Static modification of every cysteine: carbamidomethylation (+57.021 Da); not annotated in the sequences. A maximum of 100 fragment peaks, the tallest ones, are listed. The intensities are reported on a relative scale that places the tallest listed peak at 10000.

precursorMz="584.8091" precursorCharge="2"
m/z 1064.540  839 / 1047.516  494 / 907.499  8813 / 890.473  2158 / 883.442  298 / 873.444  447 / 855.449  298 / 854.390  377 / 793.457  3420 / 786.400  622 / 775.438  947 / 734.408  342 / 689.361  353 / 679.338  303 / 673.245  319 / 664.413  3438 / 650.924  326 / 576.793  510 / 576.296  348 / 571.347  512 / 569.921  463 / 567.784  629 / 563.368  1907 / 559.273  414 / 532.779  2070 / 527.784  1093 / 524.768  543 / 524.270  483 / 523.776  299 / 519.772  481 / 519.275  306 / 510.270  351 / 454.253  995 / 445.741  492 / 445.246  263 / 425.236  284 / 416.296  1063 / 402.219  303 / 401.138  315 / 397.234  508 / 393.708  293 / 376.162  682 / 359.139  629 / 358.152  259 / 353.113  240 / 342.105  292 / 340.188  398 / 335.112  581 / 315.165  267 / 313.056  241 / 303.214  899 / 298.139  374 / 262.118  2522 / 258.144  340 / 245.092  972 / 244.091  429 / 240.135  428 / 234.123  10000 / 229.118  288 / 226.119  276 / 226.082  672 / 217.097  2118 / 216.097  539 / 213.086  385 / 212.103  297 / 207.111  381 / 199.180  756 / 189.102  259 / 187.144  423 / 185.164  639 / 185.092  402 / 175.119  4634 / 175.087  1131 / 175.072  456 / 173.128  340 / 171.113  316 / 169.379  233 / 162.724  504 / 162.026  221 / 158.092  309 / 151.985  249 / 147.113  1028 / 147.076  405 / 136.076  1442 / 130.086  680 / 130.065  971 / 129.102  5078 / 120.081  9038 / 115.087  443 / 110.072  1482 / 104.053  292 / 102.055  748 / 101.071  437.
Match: NFNETFLKR (prob. 99%)
Modified residues: none
Molecular formula: C53H81N15O15
Monoisotopic mass: 1167.6037 Da
Explained intensity: 60%
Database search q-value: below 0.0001
From protein: N-alpha-acetyltransferase 15, NatA auxiliary subunit (NAA15, Q9BXJ9)
Residues: 749-757
Taxon: Homo sapiens
Neutral mass: 1167.604 Da
Residues the ladder does not order: none
Explained peaks:
| m/z | ion |
|---|---|
| 234.123 | a2 |
| 120.081 | imm(F) |
| 907.499 | y7 |
| 175.119 | y1 |
| 664.413 | y5 |
| 793.457 | y6 |
| 262.118 | b2 |
| 890.473 | y7-17 |
| 563.368 | y4 |
| 527.784 | y8^2 |
| 416.296 | y3 |
| 454.253 | y7^2 |
| 245.092 | b2-17 |
| 775.438 | y6-18 |
| 303.214 | y2 |
| 102.055 | imm(E) |
| 376.162 | b3 |
| 226.082 | internal-NE-18 |
| 359.139 | b3-17 |
| 216.097 | internal-NE-28 |
| 397.234 | y6^2 |
| 445.741 | y7-17^2 |
| 244.091 | internal-NE |
| 576.296 | precursor-17^2 |
| 158.092 | y1-17 |
| 519.275 | y8-17^2 |
| 445.246 | y7-18^2 |
| 358.152 | b3-18 |

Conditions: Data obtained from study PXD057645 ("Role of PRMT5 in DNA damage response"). Sample origin: Homo sapiens. Experimental condition: treatment: untreated. Protein cleavage by trypsin. Data were collected with HCD fragmentation on Orbitrap Exploris 240.